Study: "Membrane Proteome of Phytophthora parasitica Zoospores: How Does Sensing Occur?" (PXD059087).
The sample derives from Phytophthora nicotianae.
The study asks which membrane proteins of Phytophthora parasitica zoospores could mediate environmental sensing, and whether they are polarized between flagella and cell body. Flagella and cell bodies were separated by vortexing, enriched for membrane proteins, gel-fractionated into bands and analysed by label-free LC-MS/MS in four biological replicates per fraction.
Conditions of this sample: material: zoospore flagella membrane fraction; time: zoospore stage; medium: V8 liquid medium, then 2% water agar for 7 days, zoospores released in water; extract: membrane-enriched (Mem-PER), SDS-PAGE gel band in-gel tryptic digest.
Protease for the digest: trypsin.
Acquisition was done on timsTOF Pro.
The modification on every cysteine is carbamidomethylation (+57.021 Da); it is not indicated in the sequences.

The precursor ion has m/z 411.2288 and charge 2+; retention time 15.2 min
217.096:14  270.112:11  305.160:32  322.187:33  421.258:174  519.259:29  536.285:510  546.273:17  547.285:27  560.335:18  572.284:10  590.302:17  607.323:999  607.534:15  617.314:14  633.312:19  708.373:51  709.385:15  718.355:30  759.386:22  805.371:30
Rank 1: LTADVFR
Estimated confidence: 99%
Modified residues: none; Error: -1.5 ppm; Bonds covered: 5 of 6; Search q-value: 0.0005; Observed mass: 820.443 Da
Peak identities: 607.323 (y5); 536.285 (y4); 421.258 (y3); 708.373 (y6); 322.187 (y2); 305.160 (y2-NH3); 519.259 (y4-NH3); 590.302 (y5-NH3)